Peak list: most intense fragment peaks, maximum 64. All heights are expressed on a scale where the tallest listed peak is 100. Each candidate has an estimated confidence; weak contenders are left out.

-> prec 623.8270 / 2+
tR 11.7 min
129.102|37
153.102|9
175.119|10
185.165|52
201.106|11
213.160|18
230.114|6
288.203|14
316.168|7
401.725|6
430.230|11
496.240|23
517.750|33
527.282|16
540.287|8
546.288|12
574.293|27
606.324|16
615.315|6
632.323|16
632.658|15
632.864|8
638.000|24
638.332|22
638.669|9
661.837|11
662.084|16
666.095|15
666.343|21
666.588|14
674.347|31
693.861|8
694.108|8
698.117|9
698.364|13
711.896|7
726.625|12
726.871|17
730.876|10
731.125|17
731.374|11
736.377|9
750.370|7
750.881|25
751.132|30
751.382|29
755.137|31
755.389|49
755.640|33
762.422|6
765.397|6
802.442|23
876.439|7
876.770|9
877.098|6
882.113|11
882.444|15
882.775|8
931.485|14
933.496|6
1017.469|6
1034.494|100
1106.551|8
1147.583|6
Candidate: VICEKQEELR
Certainty: toss-up, 50%
Other contenders: VLCEKQEELR, toss-up, 50%
Peak annotations, taking the likeliest candidate: y1 at 175.119, a2 at 185.165, b2 at 213.160, y2 at 288.203, b3 at 316.168, y6++ at 401.725, y8++ at 517.750, y4 at 546.288, y9++ at 574.293, precursor-NH3++ at 615.315, y5 at 674.347, y6 at 802.442, y7 at 931.485, y8-NH3 at 1017.469, y8 at 1034.494, y9 at 1147.583

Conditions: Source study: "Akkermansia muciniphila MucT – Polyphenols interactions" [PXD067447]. Sample origin: Akkermansia muciniphila ATCC BAA-835. The proteins had been digested by trypsin. MS/MS on Orbitrap Exploris 480, fragmentation by HCD.